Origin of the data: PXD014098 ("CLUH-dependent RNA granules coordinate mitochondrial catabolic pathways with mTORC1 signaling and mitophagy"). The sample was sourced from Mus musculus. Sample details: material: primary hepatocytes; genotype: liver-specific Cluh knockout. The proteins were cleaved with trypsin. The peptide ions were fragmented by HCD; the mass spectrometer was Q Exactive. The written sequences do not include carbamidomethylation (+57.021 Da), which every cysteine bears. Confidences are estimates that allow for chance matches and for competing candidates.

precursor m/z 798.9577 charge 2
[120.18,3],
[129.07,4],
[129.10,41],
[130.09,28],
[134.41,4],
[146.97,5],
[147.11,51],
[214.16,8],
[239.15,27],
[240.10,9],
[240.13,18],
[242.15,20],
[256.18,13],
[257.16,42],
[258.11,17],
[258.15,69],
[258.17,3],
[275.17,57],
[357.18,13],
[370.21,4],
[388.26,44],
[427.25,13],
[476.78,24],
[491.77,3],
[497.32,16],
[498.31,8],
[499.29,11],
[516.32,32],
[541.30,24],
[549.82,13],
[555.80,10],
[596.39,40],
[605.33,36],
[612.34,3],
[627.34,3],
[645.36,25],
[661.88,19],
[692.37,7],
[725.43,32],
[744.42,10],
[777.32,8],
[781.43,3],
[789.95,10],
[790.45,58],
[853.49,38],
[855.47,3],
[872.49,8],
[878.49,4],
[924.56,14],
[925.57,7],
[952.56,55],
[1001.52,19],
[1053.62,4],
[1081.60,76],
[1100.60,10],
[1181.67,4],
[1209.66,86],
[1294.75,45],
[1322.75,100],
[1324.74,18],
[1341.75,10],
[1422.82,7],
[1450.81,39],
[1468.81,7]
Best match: VRQLVEQVEQIQK
Match confidence: secure
Competing matches: none close
PTMs: none
Molecular formula: C69H121N21O22
Calculated mass: 1595.8995 Da
Precursor mass error: +0.8 ppm
Backbone bonds with an ion: 10 of 12
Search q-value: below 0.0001
Observed mass: 1595.901 Da
Order not fixed by the main ion series: V1-R2, Q3-L4
Peak assignments:
- y(1) +K, 147.11
- y(2) +Q, 275.17
- y(3) +I, 388.26
- y(4) +Q, 516.32
- y(5) +E, 645.36
- y(6) +V, 744.42
- y(7) +Q, 872.49
- y(8) +E, 1001.52
- y(9) +V, 1100.60
- y(11) +QL, 1341.75
- b(2) +VR, 256.18
- b(4) +QL, 497.32
- b(5) +V, 596.39
- b(6) +E, 725.43
- b(7) +Q, 853.49
- b(7)^2, 427.25
- b(8) +V, 952.56
- b(8)^2, 476.78
- b(9) +E, 1081.60
- b(9)^2, 541.30
- b(10) +Q, 1209.66
- b(10)^2, 605.33
- b(11) +I, 1322.75
- b(11)^2, 661.88
- b(12) +Q, 1450.81
- y(1)-H2O, 129.10
- y(1)-NH3, 130.09
- y(2)-H2O, 257.16
- y(2)-NH3, 258.15
- y(4)-NH3, 499.29
- y(5)-H2O, 627.34
- b(2)-NH3, 239.15
- a(10), 1181.67
- a(11), 1294.75
- prec-H2O^2, 789.95
- prec-NH3^2, 790.45
- QL-CO internal, 214.16
- EQ-H2O internal, 240.10
- QL internal, 242.15
- EQ internal, 258.11
- VEQ internal, 357.18
- QIQ internal, 370.21